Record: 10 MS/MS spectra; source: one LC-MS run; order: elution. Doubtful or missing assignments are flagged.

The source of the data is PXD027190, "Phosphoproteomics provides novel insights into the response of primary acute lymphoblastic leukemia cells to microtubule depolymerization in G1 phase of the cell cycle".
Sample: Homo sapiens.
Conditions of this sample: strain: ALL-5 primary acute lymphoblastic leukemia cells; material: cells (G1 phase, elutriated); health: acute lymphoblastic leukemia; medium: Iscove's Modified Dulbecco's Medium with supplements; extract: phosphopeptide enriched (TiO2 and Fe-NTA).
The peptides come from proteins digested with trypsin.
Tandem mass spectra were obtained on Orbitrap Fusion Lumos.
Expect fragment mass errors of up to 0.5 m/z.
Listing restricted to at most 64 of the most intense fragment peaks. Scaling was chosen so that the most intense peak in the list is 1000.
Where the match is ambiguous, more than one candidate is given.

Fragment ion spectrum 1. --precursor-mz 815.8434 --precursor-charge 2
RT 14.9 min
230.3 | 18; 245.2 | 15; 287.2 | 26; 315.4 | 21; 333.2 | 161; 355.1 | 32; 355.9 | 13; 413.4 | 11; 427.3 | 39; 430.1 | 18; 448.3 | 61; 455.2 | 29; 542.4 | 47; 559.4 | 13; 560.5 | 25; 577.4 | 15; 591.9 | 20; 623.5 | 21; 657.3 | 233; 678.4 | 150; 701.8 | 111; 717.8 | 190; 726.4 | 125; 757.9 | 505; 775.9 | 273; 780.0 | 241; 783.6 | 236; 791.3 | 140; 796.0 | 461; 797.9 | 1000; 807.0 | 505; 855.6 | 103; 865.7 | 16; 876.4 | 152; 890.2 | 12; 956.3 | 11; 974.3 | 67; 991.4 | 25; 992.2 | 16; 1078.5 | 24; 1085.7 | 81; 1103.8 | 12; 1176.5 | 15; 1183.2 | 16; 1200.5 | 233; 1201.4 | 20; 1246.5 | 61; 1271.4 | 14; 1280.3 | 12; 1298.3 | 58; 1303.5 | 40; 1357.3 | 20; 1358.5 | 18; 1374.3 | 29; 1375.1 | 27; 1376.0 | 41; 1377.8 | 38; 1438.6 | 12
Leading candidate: (+229.16)-GPASDS(+79.97)ETEDASR
Probability: 0.98
PTMs: a TMT 6/10/11-plex tag on the N-terminus and phosphorylation on S6
Explained intensity: 38%
Species: Homo sapiens
Fragment annotation:
  287.2 b1
  315.4 y3-H2O
  333.2 y3
  427.3 a3
  448.3 y4
  455.2 b3
  542.4 b4
  657.3 b5
  678.4 y6
  726.4 b6-H3PO4
  807.0 precursor-H2O^2
  855.6 b7-H3PO4
  876.4 y8-H3PO4
  974.3 y8
  991.4 y9-H3PO4
  992.2 y9-H3PO4 13C
  1078.5 y10-H3PO4
  1085.7 b9-H3PO4
  1200.5 b10-H3PO4
  1201.4 b10-H3PO4 13C
  1246.5 y12-H3PO4
  1271.4 b11-H3PO4
  1298.3 b10
  1358.5 b12-H3PO4

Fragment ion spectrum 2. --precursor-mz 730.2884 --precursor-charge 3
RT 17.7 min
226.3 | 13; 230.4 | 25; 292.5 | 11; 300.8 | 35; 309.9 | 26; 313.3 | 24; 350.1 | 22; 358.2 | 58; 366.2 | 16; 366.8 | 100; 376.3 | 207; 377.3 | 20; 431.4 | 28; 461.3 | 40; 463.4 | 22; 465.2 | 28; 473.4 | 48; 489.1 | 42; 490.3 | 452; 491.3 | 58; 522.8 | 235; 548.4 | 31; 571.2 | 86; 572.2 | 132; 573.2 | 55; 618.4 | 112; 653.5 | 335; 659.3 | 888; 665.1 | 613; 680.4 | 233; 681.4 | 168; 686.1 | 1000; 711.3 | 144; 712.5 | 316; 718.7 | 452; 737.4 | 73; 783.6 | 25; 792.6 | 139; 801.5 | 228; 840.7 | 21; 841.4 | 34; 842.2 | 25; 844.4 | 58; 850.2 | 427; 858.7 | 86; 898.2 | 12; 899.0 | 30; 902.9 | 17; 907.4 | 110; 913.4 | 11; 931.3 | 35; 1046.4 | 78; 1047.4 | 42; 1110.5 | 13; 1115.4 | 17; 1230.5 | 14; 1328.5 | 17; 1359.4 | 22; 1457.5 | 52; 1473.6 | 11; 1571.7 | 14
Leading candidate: (+229.16)-C(+57.02)ASS(+79.97)ESDS(+79.97)DENQNK(+229.16)
Probability: 0.50
Other candidates: (+229.16)-C(+57.02)AS(+79.97)SESDS(+79.97)DENQNK(+229.16), probability 0.20; (+229.16)-C(+57.02)ASSES(+79.97)DS(+79.97)DENQNK(+229.16), probability 0.10; (+229.16)-C(+57.02)ASS(+79.97)ES(+79.97)DSDENQNK(+229.16), probability 0.05
The fragments leave the site open.
Species: Homo sapiens
Fragment annotation (first sequence):
  309.9 y3^2
  366.8 y4^2
  376.3 y1
  377.3 y1 13C
  431.4 y5^2
  461.3 b2
  473.4 y2-NH3
  490.3 y2
  491.3 y2 13C
  548.4 b3
  572.2 y7^2
  618.4 y3
  665.1 b9^2
  680.4 b10-H3PO4^2
  737.4 b11-H3PO4^2
  801.5 b12-H3PO4^2
  841.4 b12-H2O^2
  844.4 b5
  850.2 b12^2
  858.7 b13-H3PO4^2
  907.4 b13^2
  931.3 b6
  1046.4 b7
  1047.4 b7 13C
  1115.4 b8-H3PO4
  1230.5 b9-H3PO4
  1328.5 b9
  1359.4 b10-H3PO4
  1457.5 b10
  1473.6 b11-H3PO4

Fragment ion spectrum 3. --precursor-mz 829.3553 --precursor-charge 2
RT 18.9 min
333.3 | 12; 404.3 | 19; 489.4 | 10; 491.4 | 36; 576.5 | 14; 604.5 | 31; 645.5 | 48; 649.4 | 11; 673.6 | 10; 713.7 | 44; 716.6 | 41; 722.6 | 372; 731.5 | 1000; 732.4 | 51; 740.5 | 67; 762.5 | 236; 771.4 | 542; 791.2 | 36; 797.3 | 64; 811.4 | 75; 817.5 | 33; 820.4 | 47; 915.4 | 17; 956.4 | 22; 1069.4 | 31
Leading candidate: (+229.16)-ATSSS(+79.97)SGS(+79.97)LSATGR
Probability: 0.70
Other candidates: (+229.16)-ATSS(+79.97)SSGS(+79.97)LSATGR, probability 0.10; (+229.16)-ATSSS(+79.97)S(+79.97)GSLSATGR, probability 0.05
The fragments leave the site open.
Species: Homo sapiens
Fragment annotation (first sequence):
  333.3 y3
  404.3 y4
  489.4 b3
  491.4 y5
  576.5 b4
  604.5 y6
  645.5 b5-H3PO4
  771.4 y7
  811.4 y8-NH3
  817.5 y9-H3PO4
  820.4 precursor-H2O^2
  956.4 b8-H3PO4
  1069.4 b9-H3PO4

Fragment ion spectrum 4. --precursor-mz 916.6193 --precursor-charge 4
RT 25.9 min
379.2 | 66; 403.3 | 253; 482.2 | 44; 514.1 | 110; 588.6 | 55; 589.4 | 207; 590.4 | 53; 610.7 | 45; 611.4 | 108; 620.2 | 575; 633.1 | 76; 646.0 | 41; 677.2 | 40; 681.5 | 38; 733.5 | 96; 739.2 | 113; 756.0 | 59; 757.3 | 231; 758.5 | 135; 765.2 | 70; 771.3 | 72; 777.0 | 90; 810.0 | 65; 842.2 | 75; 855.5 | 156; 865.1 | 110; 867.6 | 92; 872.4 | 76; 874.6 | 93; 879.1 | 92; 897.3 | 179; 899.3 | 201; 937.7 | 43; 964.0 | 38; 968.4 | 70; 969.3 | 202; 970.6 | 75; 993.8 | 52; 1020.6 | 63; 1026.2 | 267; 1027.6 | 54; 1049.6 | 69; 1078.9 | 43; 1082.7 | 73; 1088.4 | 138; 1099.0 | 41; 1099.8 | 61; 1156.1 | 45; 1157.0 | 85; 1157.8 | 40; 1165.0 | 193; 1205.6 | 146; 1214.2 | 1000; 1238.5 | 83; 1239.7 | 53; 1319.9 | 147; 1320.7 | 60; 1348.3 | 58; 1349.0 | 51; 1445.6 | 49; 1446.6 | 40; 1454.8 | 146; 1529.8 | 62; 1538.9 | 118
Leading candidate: (+229.16)-GQPGPNHEEDADS(+79.97)YENM(+15.99)DNPDGPDPAWGGGGR
Probability: 0.45
Other candidates: (+229.16)-GQPGPNHEEDADSY(+79.97)ENM(+15.99)DNPDGPDPAWGGGGR, probability 0.45
The fragments leave the site open.
Species: Homo sapiens
Fragment annotation (first sequence):
  379.2 y8^2
  403.3 y5
  514.1 y11^2
  589.4 y6
  590.4 y6 13C
  620.2 y13^2
  681.5 b11^2
  739.2 y8-H2O or b12^2
  757.3 y8
  758.5 y8 13C
  865.1 y17^2
  872.4 y9
  968.4 b15^2
  969.3 y10
  1026.2 y11
  1099.0 b17^2
  1238.5 y13
  1319.9 b21^2
  1538.9 y28-H2O^2

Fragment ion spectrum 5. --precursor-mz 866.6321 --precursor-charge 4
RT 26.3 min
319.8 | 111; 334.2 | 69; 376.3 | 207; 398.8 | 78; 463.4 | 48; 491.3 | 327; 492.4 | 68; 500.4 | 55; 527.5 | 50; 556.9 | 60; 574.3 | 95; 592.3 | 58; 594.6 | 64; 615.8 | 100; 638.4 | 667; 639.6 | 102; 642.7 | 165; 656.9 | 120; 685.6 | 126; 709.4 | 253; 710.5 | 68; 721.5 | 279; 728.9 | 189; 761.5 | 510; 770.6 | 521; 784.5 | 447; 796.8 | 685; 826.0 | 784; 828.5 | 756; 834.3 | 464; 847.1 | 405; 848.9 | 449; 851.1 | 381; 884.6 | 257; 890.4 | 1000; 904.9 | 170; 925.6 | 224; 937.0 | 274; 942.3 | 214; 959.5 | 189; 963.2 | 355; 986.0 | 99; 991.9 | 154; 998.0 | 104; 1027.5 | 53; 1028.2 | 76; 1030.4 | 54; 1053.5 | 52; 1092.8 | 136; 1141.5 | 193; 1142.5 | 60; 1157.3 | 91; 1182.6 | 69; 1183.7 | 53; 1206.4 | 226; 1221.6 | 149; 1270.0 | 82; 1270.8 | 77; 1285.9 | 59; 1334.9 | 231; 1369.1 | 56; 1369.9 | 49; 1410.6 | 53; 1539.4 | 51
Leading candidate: (+229.16)-NS(+79.97)STDQGS(+79.97)DEEGSLQK(+229.16)EQESAM(+15.99)DK(+229.16)
Probability: 0.25
Other candidates: (+229.16)-NSS(+79.97)TDQGS(+79.97)DEEGSLQK(+229.16)EQESAM(+15.99)DK(+229.16), probability 0.25; (+229.16)-NS(+79.97)S(+79.97)TDQGSDEEGSLQK(+229.16)EQESAM(+15.99)DK(+229.16), probability 0.15; (+229.16)-NS(+79.97)ST(+79.97)DQGSDEEGSLQK(+229.16)EQESAM(+15.99)DK(+229.16), probability 0.10
The fragments leave the site open.
Fragment annotation (first sequence):
  319.8 y3^2
  376.3 y1
  398.8 y5^2
  463.4 y6^2
  491.3 y2
  492.4 y2 13C
  500.4 b3-H3PO4
  527.5 y7^2
  638.4 y3
  639.6 y3 13C
  642.7 y13^3
  656.9 b10-H3PO4^2
  685.6 y14^3
  709.4 y4
  710.5 y4 13C
  721.5 b11-H3PO4^2
  770.6 y9^2 or b11^2
  884.6 y19^3
  925.6 y6
  942.3 b6
  963.2 y13^2 or b15^2
  1027.5 y14^2
  1053.5 y7
  1141.5 b16^2
  1157.3 b17-H3PO4^2
  1182.6 y8
  1183.7 y8 13C
  1206.4 b17^2
  1270.0 b18^2
  1285.9 b19-H3PO4^2
  1334.9 b19^2
  1369.1 b20-H2O^2
  1410.6 b10
  1539.4 b11

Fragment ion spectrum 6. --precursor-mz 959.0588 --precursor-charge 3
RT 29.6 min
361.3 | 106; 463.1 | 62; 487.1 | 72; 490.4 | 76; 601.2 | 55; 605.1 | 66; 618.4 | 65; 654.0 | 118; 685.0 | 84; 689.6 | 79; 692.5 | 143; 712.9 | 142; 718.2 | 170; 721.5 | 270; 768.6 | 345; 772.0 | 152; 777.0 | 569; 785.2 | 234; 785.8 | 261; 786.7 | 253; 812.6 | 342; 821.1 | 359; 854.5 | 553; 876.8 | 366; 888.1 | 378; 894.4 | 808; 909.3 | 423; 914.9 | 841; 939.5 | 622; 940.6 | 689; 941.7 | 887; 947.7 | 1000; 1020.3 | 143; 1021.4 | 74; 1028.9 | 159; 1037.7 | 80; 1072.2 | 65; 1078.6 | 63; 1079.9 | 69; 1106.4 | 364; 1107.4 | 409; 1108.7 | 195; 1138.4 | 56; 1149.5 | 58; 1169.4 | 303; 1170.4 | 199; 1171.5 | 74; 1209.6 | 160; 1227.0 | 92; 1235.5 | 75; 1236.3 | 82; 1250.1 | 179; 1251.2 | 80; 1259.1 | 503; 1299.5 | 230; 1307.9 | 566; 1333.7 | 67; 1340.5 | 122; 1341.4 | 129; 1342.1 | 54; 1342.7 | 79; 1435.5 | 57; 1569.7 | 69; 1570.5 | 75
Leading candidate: (+229.16)-AADS(+79.97)QNSGEGNTGAAES(+79.97)SFSQEVSR
Probability: 0.25
Other candidates: (+229.16)-AADS(+79.97)QNSGEGNTGAAESS(+79.97)FSQEVSR, probability 0.20; (+229.16)-AADSQNS(+79.97)GEGNTGAAES(+79.97)SFSQEVSR, probability 0.15; (+229.16)-AADS(+79.97)QNSGEGNTGAAESSFS(+79.97)QEVSR, probability 0.10
The fragments leave the site open.
Fragment annotation (first sequence):
  361.3 y3
  487.1 b3
  490.4 y4
  601.2 y5-NH3
  605.1 y11-H3PO4^2
  654.0 y11^2 or b4
  689.6 y12^2
  718.2 y13^2
  721.5 b12^2
  768.6 y14^2
  772.0 b15-H3PO4^2
  785.8 b14^2
  821.1 b15^2
  939.5 y8
  941.7 y19-H3PO4^2
  1106.4 y9
  1169.4 b9
  1170.4 b9 13C
  1235.5 y10
  1307.9 b23^2
  1340.5 b11
  1341.4 b11 13C
  1342.1 b24-H2O^2
  1569.7 b14
  1570.5 b14 13C

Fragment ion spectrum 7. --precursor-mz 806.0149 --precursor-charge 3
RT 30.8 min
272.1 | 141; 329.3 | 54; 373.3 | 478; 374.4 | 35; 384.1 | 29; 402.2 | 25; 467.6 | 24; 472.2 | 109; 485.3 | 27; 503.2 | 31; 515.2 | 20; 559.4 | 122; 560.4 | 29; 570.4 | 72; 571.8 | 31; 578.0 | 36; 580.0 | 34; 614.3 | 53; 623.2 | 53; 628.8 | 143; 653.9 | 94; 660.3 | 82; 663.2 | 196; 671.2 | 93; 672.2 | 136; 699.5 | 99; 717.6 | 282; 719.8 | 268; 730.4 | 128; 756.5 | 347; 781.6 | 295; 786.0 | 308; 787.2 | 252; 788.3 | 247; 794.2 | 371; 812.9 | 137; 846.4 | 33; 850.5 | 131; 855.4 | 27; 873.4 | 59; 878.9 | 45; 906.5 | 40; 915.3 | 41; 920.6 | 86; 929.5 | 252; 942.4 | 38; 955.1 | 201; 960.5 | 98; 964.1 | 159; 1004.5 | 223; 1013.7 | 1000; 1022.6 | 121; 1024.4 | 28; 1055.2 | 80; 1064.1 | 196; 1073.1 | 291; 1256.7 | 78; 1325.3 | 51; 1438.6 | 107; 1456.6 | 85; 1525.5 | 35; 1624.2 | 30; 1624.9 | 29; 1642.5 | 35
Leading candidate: (+229.16)-TS(+79.97)STC(+57.02)S(+79.97)NESLSVGGTSVTPR
Probability: 0.30
Other candidates: (+229.16)-TSS(+79.97)TC(+57.02)S(+79.97)NESLSVGGTSVTPR, probability 0.25; (+229.16)-T(+79.97)SSTC(+57.02)S(+79.97)NESLSVGGTSVTPR, probability 0.20; (+229.16)-TSST(+79.97)C(+57.02)S(+79.97)NESLSVGGTSVTPR, probability 0.05
The fragments leave the site open.
Fragment annotation (first sequence):
  272.1 y2
  373.3 y3
  374.4 y3 13C
  472.2 y4
  559.4 y5
  560.4 y5 13C
  628.8 b8^2
  660.3 y6
  672.2 b9^2
  699.5 y7-H2O
  717.6 y7
  719.8 b10-H2O^2
  756.5 y8-H2O
  786.0 y15^2
  812.9 b12-H2O^2
  846.4 b5
  850.5 b13^2
  873.4 y9
  878.9 b14^2
  915.3 b6-H3PO4
  920.6 b15-H2O^2
  929.5 b15^2
  964.1 b16-H2O^2
  1013.7 b17-H2O^2
  1022.6 b17^2
  1024.4 b18-H3PO4^2
  1064.1 b18-H2O^2
  1073.1 b18^2
  1256.7 b8
  1438.6 b10-H2O
  1456.6 b10
  1525.5 b11-H2O

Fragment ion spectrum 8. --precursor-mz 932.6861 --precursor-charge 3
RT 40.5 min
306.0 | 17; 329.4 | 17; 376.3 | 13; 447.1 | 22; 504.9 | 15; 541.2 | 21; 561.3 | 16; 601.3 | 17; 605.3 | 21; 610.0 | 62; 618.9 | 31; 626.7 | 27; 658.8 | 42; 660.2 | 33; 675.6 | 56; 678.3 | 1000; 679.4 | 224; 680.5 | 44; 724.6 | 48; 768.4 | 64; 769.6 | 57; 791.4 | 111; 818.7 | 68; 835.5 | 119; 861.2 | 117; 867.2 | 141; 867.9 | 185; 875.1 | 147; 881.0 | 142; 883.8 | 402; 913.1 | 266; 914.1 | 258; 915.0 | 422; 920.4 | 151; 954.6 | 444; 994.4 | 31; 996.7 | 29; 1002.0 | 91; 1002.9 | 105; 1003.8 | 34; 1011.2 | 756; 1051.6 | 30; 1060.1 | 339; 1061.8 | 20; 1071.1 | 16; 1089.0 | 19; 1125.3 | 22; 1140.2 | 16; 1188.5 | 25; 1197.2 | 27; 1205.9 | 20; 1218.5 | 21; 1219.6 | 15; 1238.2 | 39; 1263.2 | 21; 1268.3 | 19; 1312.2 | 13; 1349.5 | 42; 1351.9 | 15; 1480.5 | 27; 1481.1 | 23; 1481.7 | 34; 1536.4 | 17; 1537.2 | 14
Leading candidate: (+229.16)-SNSSYLGS(+79.97)DEMGS(+79.97)GDELPC(+57.02)DMR
Probability: 0.85
Other candidates: (+229.16)-SNSSY(+79.97)LGSDEMGS(+79.97)GDELPC(+57.02)DMR, probability 0.10
The fragments leave the site open.
PTMs: a TMT 6/10/11-plex tag on the N-terminus, phosphorylation on S8, phosphorylation on S13 and carbamidomethylation on C19
Explained intensity: 52%
Species: Homo sapiens
Fragment annotation (first sequence):
  605.3 b4
  610.0 y11-H3PO4^2
  658.8 y11^2
  660.2 y5-H2O
  678.3 y5
  679.4 y5 13C
  768.4 b5
  791.4 y6
  881.0 y15-H3PO4^2
  920.4 y7
  954.6 b16-H3PO4^2
  994.4 b16-H2O^2
  1011.2 b17-H3PO4^2
  1060.1 b17^2
  1188.5 b19^2
  1197.2 b20-H3PO4^2
  1218.5 y11-H3PO4
  1219.6 y11-H3PO4 13C

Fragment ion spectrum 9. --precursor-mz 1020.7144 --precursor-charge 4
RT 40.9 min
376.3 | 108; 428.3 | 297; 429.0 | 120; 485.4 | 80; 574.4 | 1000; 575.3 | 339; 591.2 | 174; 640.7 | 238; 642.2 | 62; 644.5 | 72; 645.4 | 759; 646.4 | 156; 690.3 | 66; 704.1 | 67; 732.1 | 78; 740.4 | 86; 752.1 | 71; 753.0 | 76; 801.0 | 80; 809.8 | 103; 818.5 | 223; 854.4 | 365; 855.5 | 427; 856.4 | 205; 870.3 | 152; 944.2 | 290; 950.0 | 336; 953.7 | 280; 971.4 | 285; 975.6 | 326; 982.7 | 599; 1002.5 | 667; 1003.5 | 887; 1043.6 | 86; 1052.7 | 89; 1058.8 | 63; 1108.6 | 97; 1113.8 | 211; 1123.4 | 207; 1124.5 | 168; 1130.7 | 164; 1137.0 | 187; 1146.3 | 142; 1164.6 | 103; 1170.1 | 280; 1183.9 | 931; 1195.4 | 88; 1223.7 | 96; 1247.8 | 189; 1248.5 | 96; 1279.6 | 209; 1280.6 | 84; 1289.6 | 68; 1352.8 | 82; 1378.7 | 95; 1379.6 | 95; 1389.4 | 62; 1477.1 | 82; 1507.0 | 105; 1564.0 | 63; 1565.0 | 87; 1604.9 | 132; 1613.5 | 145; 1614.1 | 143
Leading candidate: (+229.16)-YM(+15.99)AENPTAGVVQEEEEDNLEYDS(+79.97)DGNPIAPTK(+229.16)
Probability: 0.80
Other candidates: (+229.16)-YM(+15.99)AENPTAGVVQEEEEDNLEY(+79.97)DSDGNPIAPTK(+229.16), probability 0.10
The fragments leave the site open.
Species: Homo sapiens
Fragment annotation (first sequence):
  376.3 y1
  428.3 y6^2
  485.4 y7^2
  574.4 y3
  575.3 y3 13C
  645.4 y4
  646.4 y4 13C
  740.4 b4 or y5-H2O
  818.5 b13^2
  854.4 b5
  855.5 y6
  856.4 y6 13C
  1123.4 b8
  1124.5 b8 13C
  1247.8 b20^2
  1279.6 b10
  1280.6 b10 13C
  1378.7 b11
  1379.6 b11 13C
  1564.0 b26-H3PO4^2
  1565.0 y26^2 or y27-H3PO4^2
  1614.1 y27^2

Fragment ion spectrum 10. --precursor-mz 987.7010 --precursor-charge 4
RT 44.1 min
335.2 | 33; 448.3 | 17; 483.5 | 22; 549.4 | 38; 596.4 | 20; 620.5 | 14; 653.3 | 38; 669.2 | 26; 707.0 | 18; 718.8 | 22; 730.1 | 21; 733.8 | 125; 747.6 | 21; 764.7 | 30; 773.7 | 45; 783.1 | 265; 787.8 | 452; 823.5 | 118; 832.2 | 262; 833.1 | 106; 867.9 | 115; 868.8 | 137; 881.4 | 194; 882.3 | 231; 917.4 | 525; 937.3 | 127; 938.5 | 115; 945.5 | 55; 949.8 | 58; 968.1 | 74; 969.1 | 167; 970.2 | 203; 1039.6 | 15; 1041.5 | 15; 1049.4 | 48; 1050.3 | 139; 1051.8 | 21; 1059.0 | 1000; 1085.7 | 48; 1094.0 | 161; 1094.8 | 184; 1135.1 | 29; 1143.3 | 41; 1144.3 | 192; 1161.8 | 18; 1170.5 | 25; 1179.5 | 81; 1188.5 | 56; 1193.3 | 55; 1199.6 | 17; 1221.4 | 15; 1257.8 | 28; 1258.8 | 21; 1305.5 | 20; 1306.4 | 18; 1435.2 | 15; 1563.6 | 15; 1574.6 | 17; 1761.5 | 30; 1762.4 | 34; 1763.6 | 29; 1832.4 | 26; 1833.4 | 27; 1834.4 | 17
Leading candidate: (+229.16)-LAS(+79.97)PSGSTSS(+79.97)GLEVVAPEGTSAPGGGPGTLDDSATIC(+57.02)R
Probability: 0.20
Other candidates: (+229.16)-LAS(+79.97)PSGSTS(+79.97)SGLEVVAPEGTSAPGGGPGTLDDSATIC(+57.02)R, probability 0.15; (+229.16)-LAS(+79.97)PS(+79.97)GSTSSGLEVVAPEGTSAPGGGPGTLDDSATIC(+57.02)R, probability 0.15; (+229.16)-LAS(+79.97)PSGS(+79.97)TSSGLEVVAPEGTSAPGGGPGTLDDSATIC(+57.02)R, probability 0.15
The fragments leave the site open.
Fragment annotation (first sequence):
  335.2 y2
  448.3 y3
  483.5 b3-H3PO4
  549.4 y4
  653.3 y12^2
  787.8 y16^2
  867.9 b16-H3PO4^2
  881.4 a7 or b15^2
  917.4 y19^2
  937.3 y8
  945.5 y20^2
  1094.0 y23^2
  1179.5 b22-H2O^2 or b22-NH3^2
  1193.3 y25^2
  1257.8 y26^2